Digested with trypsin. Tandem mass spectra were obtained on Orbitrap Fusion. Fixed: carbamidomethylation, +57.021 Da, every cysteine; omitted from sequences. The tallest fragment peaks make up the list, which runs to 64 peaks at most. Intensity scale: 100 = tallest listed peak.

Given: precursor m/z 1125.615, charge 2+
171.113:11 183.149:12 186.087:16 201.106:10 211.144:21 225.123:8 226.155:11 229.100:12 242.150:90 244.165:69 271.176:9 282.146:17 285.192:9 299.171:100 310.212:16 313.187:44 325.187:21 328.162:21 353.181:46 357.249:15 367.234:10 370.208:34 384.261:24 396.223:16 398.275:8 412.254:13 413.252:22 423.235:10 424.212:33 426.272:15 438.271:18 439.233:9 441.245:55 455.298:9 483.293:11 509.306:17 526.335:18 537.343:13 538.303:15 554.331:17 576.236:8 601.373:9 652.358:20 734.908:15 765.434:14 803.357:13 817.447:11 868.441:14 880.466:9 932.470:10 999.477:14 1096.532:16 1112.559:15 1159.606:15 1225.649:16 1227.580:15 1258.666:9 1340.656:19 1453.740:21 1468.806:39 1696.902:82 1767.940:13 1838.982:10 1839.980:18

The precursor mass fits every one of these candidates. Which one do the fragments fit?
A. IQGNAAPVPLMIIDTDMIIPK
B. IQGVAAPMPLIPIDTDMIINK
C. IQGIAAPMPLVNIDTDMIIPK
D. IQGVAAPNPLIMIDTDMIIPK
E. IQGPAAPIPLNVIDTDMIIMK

Answer: C
b and y ions matched to peaks: 7 for A, 3 for B, 17 for C, 7 for D and 4 for E.

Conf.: confident
Peak identities:
171.113: internal GI
183.149: internal PL-CO
186.087: internal QG
201.106: internal PM-CO
211.144: internal PL
225.123: b2-NH3
226.155: y2-H2O
229.100: internal PM
242.150: b2
244.165: y2
271.176: a3
282.146: b3-NH3
299.171: b3
310.212: internal PLV
313.187: internal GIAA
357.249: y3
370.208: internal QGIA
384.261: a4
412.254: b4
455.298: a5
483.293: b5
526.335: a6
537.343: internal PLVNI
538.303: internal PMPLV
554.331: b6
601.373: y5
734.908: y13++
817.447: y7
932.470: y8
1159.606: y10
1258.666: y11
1468.806: y13
1696.902: y15
1767.940: y16
1838.982: y17
1839.980: y17 isotope